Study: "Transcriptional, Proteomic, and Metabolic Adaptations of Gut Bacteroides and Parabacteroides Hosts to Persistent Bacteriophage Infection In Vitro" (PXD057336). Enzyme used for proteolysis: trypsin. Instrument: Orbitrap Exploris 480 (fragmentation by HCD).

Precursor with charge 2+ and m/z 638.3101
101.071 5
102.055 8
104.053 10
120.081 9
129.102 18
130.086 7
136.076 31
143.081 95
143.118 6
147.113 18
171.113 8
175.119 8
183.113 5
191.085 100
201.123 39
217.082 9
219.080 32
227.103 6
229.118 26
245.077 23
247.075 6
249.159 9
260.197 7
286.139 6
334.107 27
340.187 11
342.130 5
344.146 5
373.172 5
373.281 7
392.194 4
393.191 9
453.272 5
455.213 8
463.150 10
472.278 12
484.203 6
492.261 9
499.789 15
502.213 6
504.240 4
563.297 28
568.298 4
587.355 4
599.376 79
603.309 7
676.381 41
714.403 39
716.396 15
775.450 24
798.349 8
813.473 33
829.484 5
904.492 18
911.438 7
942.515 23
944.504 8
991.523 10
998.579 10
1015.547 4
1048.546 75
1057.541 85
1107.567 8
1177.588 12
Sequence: SMDEVDPELIK (high, 99%)
Modifications: none
Molecular formula: C54H90N12O21S
Calculated mass: 1274.6064 Da
Precursor error: -0.6 ppm
Precursor neutral mass: 1274.606 Da
Order not shown by the fragments: S1-M2, P7-E8
Identified fragments: a2 191.085; y9 1057.541; y5 599.376; int. EV-CO 201.123; y6 714.403; y7 813.473; b2 219.080; b3 334.107; int. EV 229.118; int. DE 245.077; y8 942.515; y1-H2O 129.102; y1 147.113; int. PEL 340.187; b4 463.150; immonium M 104.053; int. DE-CO 217.082; immonium E 102.055; int. DPEL 455.213; y3 373.281; y2 260.197; y1-NH3 130.086; int. MD 247.075; int. PE 227.103; int. PELI 453.272; int. DPE 342.130; int. DEV 344.146